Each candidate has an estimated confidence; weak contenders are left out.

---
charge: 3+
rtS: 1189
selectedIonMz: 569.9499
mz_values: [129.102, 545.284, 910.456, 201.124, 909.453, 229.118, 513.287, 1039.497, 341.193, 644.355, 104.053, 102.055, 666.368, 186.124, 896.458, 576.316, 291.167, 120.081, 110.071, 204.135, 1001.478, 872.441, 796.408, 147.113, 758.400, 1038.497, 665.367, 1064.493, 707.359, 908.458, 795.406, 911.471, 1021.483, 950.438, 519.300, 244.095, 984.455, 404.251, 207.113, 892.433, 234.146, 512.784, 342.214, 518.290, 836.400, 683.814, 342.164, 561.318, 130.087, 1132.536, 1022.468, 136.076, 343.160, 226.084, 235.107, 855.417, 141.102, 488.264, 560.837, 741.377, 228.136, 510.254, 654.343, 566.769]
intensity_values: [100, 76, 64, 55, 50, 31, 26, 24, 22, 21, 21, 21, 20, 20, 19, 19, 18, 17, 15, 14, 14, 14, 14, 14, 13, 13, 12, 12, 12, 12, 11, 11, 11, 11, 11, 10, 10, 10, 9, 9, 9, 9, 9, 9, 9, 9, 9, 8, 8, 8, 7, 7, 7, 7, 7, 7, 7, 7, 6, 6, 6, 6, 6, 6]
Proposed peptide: GKGVSFMENNVGFHGK (99%)
Formula: C75H114N22O22S; Calculated monoisotopic mass: 1706.8199 Da; Error: +4.7 ppm; Matched intensity: 48%; Bonds covered: 12 of 15; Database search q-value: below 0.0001; Protein: Transketolase, N terminal half (MMP1115, Q6LY76); Residues: 245-260; Taxon: Methanococcus maripaludis; Observed mass: 1706.828 Da; Stretches of unproven order: G1-K2, G3-V4, S5-F6
Fragment ions:
y1	147.11
y2	204.14
y3	341.19
y4	488.26
y5	545.28
y6	644.36
y7	758.40
y8	872.44
y9	1001.48
y10	1132.54
y10 2+	566.77
y12 2+	683.81
b2	186.12
b4	342.21
b6	576.32
b7	707.36
b8	836.40
b9	950.44
b10	1064.49
y1-H2O	129.10
y1-NH3	130.09
y7-NH3	741.38
y8-NH3	855.42
y9-NH3	984.46
E immonium	102.06
M immonium	104.05
H immonium	110.07
F immonium	120.08

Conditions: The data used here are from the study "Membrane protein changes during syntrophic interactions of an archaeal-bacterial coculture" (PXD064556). The study covers Nitratidesulfovibrio vulgaris str. Hildenborough and Methanococcus maripaludis S2. Sample conditions: treatment: monoculture; material: whole cells; medium: CCMA medium, anaerobic, 37 °C; time: stationary phase. Digest: trypsin. The fragmentation method was HCD, and the measurements were made on Orbitrap Exploris 480.